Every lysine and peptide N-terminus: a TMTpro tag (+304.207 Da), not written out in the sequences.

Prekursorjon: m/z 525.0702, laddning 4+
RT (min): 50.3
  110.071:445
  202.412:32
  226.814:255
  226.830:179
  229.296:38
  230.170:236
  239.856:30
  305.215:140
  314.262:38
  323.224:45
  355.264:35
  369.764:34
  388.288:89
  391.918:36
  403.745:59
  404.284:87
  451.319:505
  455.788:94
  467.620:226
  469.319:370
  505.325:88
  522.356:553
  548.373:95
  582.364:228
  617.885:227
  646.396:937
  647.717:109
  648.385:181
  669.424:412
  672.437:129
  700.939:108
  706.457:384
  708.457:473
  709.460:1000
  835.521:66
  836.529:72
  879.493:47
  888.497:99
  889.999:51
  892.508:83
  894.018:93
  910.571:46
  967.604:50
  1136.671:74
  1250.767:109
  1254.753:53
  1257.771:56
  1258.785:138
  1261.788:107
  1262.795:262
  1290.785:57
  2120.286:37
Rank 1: VTKPEAGHFAK (prob. 99%)
Calculated monoisotopic mass: 2096.2564 Da | Matched intensity: 43% | Cleavages seen: 9 of 10
Assignments:
m/z 110.071: imm. H
m/z 305.215: intact tag
m/z 403.745: y4^2
m/z 404.284: b1
m/z 451.319: y1
m/z 469.319: b3^2
m/z 505.325: b2
m/z 522.356: y2
m/z 582.364: b5^2
m/z 617.885: b6^2
m/z 646.396: b7^2
m/z 669.424: y3

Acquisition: Protein cleavage by trypsin. The mass spectrometer used for acquisition was Orbitrap Fusion Lumos.